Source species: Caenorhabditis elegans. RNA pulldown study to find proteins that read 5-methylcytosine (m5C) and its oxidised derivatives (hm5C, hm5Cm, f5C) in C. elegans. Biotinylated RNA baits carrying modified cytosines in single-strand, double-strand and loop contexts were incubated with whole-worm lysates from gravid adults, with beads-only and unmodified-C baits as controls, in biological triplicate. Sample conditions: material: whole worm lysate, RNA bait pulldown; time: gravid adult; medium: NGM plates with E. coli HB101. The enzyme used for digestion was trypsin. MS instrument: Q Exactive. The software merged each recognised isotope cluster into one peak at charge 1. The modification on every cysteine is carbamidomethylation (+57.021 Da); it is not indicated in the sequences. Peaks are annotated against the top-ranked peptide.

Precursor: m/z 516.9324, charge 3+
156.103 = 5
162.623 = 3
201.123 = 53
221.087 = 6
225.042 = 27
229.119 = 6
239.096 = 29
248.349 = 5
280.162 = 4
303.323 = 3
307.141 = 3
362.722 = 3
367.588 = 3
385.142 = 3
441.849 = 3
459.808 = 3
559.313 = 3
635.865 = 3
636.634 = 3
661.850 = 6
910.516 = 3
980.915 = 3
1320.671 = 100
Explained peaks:
| m/z | ion |
|---|---|
| 559.31 | y4 |
| 280.16 | y4++ |
| 1320.67 | y11 |
| 229.12 | b2 |
| 201.12 | a2 |
Assignment: DIGYEIALDRMPR, probability 60%